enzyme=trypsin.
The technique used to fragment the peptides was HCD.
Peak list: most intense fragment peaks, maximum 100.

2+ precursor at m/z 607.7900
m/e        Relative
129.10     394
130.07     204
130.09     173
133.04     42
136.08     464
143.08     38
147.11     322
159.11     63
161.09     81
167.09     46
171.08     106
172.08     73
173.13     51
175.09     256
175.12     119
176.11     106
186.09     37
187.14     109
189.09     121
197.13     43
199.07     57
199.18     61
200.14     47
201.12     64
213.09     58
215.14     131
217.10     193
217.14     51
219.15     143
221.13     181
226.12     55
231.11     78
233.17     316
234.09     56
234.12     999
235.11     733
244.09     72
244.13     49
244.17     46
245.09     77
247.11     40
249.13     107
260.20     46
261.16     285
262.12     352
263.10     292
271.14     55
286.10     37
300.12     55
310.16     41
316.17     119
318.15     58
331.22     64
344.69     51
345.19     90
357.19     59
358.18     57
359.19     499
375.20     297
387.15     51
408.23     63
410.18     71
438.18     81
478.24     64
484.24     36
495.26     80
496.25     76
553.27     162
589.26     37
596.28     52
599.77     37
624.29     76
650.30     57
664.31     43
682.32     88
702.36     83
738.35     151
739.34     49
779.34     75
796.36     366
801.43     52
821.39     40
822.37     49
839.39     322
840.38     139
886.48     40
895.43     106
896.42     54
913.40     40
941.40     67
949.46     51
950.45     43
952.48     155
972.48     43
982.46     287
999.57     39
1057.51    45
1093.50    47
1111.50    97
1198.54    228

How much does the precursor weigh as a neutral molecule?
Subtract 1.00728 from the m/z and multiply the result by 2: 1213.565 Da.

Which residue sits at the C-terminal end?
K (lysine).

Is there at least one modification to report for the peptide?
None to report.

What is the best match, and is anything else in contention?
DFLTNESFNK
Assignment confidence: secure

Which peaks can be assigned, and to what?
129.10 → y1-18
130.09 → y1-17
147.11 → y1
235.11 → a2
244.13 → y2-17
245.09 → b2-18
261.16 → y2
263.10 → b2
358.18 → b3-18
408.23 → y3
495.26 → y4
624.29 → y5
738.35 → y6
821.39 → y7-18
822.37 → y7-17
839.39 → y7
952.48 → y8

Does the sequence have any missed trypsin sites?
No.

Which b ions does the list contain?
b2.